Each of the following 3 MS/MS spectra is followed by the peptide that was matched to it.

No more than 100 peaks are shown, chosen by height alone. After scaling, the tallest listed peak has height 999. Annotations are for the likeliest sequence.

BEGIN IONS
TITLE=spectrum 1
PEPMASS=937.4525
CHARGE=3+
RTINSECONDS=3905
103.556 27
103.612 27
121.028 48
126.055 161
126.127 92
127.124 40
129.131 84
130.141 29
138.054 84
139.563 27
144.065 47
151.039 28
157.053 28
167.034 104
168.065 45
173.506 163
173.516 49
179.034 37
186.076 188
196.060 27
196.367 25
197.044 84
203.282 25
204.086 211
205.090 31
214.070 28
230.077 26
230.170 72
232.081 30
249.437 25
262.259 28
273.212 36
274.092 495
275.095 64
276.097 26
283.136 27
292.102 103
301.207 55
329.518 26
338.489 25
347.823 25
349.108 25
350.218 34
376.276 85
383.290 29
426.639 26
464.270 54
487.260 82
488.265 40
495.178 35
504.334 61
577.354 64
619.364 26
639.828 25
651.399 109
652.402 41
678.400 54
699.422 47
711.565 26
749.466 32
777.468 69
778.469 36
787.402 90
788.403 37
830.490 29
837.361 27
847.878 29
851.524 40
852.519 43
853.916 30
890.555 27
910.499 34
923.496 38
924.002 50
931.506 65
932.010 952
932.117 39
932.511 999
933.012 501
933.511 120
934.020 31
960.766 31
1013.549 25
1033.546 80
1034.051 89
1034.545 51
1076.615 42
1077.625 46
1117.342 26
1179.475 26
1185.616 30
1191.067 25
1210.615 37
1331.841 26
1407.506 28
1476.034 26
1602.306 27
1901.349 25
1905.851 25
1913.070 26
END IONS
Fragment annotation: 487.260 y4, 787.402 y7 +QAT, 1185.616 y11, 301.207 b1 +(+229.16)-A, 464.270 b2 +Y, 577.354 b3 +L, 678.400 b4 +T, 777.468 b5 +V, 890.555 b6 +L, 1076.615 b8 +AD, 273.212 a1, 138.054 HexNAc fragment oxonium, 144.065 HexNAc fragment oxonium, 168.065 HexNAc-2H2O oxonium, 186.076 HexNAc-H2O oxonium, 204.086 HexNAc oxonium, 274.092 NeuAc-H2O oxonium, 292.102 NeuAc oxonium, 932.010 Y0(2+), 1033.546 Y1(2+), 230.170 whole tag, 126.127 tag reporter, 127.124 tag reporter, 129.131 tag reporter, 130.141 tag reporter, 205.090 HexNAc oxonium iso1, 275.095 NeuAc-H2O oxonium iso1, 276.097 NeuAc-H2O oxonium iso2, 488.265 y4 iso1, 778.469 b5 iso1, 788.403 y7 iso1, 932.511 Y0(2+) iso1, 933.012 Y0(2+) iso2, 933.511 Y0(2+) iso3, 1034.051 Y1(2+) iso1, 1034.545 Y1(2+) iso2, 1077.625 b8 iso1
Best match: (+229.16)-AYLTVLADQATPTNR plus O-linked sugar of composition HexNAc1Hex1NeuAc2 (+947.323 Da), site not determined
Posterior probability: 90%

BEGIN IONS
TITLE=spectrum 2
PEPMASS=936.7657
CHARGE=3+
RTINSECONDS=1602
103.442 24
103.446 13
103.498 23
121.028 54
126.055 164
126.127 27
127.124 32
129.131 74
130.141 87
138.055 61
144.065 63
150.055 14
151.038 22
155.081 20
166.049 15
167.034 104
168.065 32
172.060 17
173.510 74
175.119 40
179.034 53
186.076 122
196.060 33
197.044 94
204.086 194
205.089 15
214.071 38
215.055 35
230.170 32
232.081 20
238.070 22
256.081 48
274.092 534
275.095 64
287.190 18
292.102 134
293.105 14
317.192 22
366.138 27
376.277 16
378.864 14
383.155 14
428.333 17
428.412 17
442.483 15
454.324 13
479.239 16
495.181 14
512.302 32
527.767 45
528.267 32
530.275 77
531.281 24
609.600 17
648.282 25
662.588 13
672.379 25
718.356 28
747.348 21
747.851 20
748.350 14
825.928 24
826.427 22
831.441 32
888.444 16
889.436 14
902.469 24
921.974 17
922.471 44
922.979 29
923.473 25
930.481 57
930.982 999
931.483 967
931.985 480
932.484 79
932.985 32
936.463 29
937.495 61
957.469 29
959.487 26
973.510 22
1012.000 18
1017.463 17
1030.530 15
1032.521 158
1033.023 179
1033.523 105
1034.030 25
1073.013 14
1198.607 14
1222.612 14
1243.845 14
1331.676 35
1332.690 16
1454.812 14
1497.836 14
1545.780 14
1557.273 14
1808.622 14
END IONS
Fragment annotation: 175.119 y1 +R, 317.192 y3 +AA, 672.379 y6 +QQV, 888.444 y8 +SE, 959.487 y9 +A, 1030.530 y10 +A, 1331.676 y13 +STI, 287.190 b1 +(+229.16)-G, 530.275 b3 +QD, 718.356 b5 +ST, 831.441 b6 +I, 902.469 b7 +A, 973.510 b8 +A, 138.055 HexNAc fragment oxonium, 144.065 HexNAc fragment oxonium, 168.065 HexNAc-2H2O oxonium, 186.076 HexNAc-H2O oxonium, 204.086 HexNAc oxonium, 274.092 NeuAc-H2O oxonium, 292.102 NeuAc oxonium, 366.138 HexHexNAc oxonium, 930.982 Y0(2+), 1032.521 Y1(2+), 230.170 whole tag, 126.127 tag reporter, 127.124 tag reporter, 129.131 tag reporter, 130.141 tag reporter, 205.089 HexNAc oxonium iso1, 275.095 NeuAc-H2O oxonium iso1, 293.105 NeuAc oxonium iso1, 531.281 b3 iso1, 931.483 Y0(2+) iso1, 931.985 Y0(2+) iso2, 932.484 Y0(2+) iso3, 1033.023 Y1(2+) iso1, 1033.523 Y1(2+) iso2, 1034.030 Y1(2+) iso3, 1332.690 y13 iso1
Best match: (+229.16)-GQDSTIAASEQQVAAR + O-linked sugar of composition HexNAc1Hex1NeuAc2 (+947.323 Da) (site open)
Posterior probability: 90%

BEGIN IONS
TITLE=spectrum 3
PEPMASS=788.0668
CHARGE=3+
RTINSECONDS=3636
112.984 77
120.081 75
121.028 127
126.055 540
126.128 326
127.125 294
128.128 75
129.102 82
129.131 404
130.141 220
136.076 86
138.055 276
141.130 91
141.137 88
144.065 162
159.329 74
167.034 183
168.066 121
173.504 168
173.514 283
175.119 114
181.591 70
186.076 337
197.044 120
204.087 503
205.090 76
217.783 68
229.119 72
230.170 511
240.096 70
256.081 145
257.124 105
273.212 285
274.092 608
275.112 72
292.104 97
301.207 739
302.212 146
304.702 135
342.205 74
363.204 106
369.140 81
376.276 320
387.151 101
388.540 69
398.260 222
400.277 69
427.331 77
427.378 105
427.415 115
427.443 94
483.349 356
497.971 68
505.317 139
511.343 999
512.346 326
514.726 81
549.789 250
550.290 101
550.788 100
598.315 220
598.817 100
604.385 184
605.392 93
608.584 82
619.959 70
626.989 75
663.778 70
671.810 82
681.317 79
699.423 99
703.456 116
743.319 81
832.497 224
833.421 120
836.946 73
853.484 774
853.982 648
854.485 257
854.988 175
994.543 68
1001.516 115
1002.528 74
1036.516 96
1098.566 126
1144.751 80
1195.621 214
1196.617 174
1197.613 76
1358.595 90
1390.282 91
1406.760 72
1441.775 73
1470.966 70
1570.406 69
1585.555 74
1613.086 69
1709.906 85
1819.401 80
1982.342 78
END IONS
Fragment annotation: 175.119 y1 +R, 833.421 y7, 1001.516 y9 +PA, 1098.566 y10 +P, 549.789 y10(2+), 1195.621 y11 +P, 598.315 y11(2+), 301.207 b1 +(+229.16)-A, 398.260 b2 +P, 511.343 b3 +L, 273.212 a1, 483.349 a3, 138.055 HexNAc fragment oxonium, 144.065 HexNAc fragment oxonium, 168.066 HexNAc-2H2O oxonium, 186.076 HexNAc-H2O oxonium, 204.087 HexNAc oxonium, 274.092 NeuAc-H2O oxonium, 292.104 NeuAc oxonium, 853.484 Y0(2+), 363.204 int. PPPA, 120.081 imm(F), 230.170 whole tag, 126.128 tag reporter, 127.125 tag reporter, 128.128 tag reporter, 129.131 tag reporter, 130.141 tag reporter, 205.090 HexNAc oxonium iso1, 302.212 b1 iso1, 512.346 b3 iso1, 550.290 y10(2+) iso1, 550.788 y10(2+) iso2, 598.817 y11(2+) iso1, 853.982 Y0(2+) iso1, 854.485 Y0(2+) iso2, 854.988 Y0(2+) iso3, 1002.528 y9 iso1, 1196.617 y11 iso1, 1197.613 y11 iso2
Best match: (+229.16)-APLPPPAPS(+656.23)QFQAR
Posterior probability: 90%
PTMs: a TMT 6/10/11-plex tag on the N-terminus and O-linked sugar of composition HexNAc1Hex1NeuAc1 on S9
Precursor error: -0.2 ppm
Protein's organism: Homo sapiens
Residues the ladder does not order: P6-A7, P8-A13

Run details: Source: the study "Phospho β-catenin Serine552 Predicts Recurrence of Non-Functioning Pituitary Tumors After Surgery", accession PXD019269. The sample was taken from Homo sapiens. SDS lysis of frozen tumour tissue, pooling per subgroup, trypsin digestion, TMT 4-plex labelling, basic pH RP fractionation into 12 fractions, TiO2 phosphopeptide enrichment; nanoLC-MS/MS on Orbitrap Fusion/Velos, HCD, data-dependent. Proteins were proteolysed with trypsin. MS2 fragmentation method: HCD.